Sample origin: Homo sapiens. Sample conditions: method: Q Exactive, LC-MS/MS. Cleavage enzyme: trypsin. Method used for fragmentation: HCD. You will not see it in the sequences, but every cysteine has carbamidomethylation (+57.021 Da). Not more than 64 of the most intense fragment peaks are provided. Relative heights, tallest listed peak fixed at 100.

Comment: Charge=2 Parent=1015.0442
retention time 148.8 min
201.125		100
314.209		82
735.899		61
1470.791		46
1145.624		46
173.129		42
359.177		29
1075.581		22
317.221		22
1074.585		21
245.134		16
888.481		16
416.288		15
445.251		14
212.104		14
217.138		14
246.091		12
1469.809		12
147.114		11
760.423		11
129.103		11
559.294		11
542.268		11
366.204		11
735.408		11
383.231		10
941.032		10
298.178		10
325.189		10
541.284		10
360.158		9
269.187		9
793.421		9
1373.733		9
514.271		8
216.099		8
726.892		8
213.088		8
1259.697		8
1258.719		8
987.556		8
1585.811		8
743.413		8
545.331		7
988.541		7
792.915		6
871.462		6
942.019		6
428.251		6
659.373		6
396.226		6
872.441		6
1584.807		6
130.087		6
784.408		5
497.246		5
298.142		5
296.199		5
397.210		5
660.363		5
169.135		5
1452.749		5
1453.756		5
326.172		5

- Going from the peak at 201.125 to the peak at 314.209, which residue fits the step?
  They sit 113.084 apart, and that matches leucine or isoleucine (L/I) (residue mass 113.084).

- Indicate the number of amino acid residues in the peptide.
  Residues: 19.

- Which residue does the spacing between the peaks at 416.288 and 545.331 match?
  It works out to 129.043, which fits glutamate (E) (residue mass 129.043).

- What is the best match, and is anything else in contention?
  TVLMNPN[Deamidated]IASVQTNEVGLK (confidence 99%)

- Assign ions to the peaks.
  [(201.125, "b(2)"), (314.209, "b(3)"), (735.899, "y(14) 2+"), (1470.791, "y(14)"), (1145.624, "y(11)"), (173.129, "a(2)"), (359.177, "LMN internal"), (1075.581, "y(10) isotope"), (317.221, "y(3)"), (1074.585, "y(10)"), (245.134, "LM internal"), (888.481, "y(8)"), (416.288, "y(4)"), (445.251, "b(4)"), (212.104, "NP internal"), (217.138, "LM-CO internal"), (246.091, "MN internal"), (147.114, "y(1)"), (760.423, "y(7)"), (129.103, "y(1)-H2O"), (559.294, "b(5)"), (542.268, "b(5)-NH3"), (541.284, "b(5)-H2O"), (793.421, "y(15) 2+ isotope"), (1373.733, "y(13)"), (216.099, "TN internal"), (726.892, "y(14)-H2O 2+"), (213.088, "PN[Deamidated] internal"), (1258.719, "y(12)"), (987.556, "y(9)"), (545.331, "y(5)"), (792.915, "y(15) 2+"), (871.462, "y(8)-NH3"), (659.373, "y(6)"), (130.087, "y(1)-NH3"), (784.408, "y(15)-NH3 2+"), (296.199, "b(3)-H2O"), (397.210, "PN[Deamidated]IA internal"), (1453.756, "y(14)-NH3"), (326.172, "PN[Deamidated]I internal")]